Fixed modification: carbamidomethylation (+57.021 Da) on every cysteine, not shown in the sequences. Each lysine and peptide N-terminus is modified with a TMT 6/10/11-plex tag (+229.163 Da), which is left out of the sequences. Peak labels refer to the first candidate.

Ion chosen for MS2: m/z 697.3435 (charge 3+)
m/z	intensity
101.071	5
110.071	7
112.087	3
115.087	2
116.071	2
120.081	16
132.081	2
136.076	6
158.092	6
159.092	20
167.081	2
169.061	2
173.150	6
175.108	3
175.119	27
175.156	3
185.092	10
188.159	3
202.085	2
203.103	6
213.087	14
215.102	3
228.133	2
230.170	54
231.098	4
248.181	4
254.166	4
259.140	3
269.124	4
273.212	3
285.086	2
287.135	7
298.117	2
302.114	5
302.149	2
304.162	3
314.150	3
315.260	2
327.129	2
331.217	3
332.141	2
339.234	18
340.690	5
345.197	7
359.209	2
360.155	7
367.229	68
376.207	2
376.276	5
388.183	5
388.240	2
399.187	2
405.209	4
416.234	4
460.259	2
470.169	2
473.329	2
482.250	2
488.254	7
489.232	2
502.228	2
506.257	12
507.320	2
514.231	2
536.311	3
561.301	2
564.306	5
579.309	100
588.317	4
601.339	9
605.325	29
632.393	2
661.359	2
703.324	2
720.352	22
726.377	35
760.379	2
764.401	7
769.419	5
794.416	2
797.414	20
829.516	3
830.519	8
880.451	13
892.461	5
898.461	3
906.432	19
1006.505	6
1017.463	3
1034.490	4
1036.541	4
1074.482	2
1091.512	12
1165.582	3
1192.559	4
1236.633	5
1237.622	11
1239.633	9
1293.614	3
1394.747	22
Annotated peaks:
101.071  imm Q
110.071  imm H
112.087  imm R-NH3
120.081  imm F
158.092  y1-NH3
159.092  imm W
175.108  int TT-CO
175.119  y1
185.092  int PD-CO
203.103  int TT
213.087  int PD
215.102  int DV
230.170  intact tag
231.098  int TE
287.135  y2-NH3
302.114  int WD
304.162  y2
339.234  a1
360.155  int PDF
367.229  b1
388.183  y3-NH3
405.209  y3
489.232  y4-NH3
502.228  int WDVT
506.257  y4
561.301  b3-H2O
579.309  b3
605.325  y5
703.324  y6-NH3
720.352  y6
726.377  b4
769.419  a5
797.414  b5
880.451  b6-H2O
898.461  b6
906.432  y7
1017.463  y8-NH3
1034.490  y8
1074.482  y9-NH3
1091.512  y9
1192.559  y10
1293.614  y11
Suggested sequence: HPDFATTGQWDVTTER
Conf.: confident, 99%
Lower-ranked matches: nothing close
Mods: only the fixed ones; Theoretical neutral mass: 2089.0068 Da; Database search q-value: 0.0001; Protein: Flavin-containing monooxygenase 3 (FMO3, P31513); Location: 116-131; Order not shown by the fragments: P2-D3

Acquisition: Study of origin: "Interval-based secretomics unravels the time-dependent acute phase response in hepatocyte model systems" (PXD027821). This one is from Homo sapiens. Experimental condition: material: secretome (cell culture supernatant). Proteins were subjected to digestion with trypsin. Analysis was carried out on Q Exactive.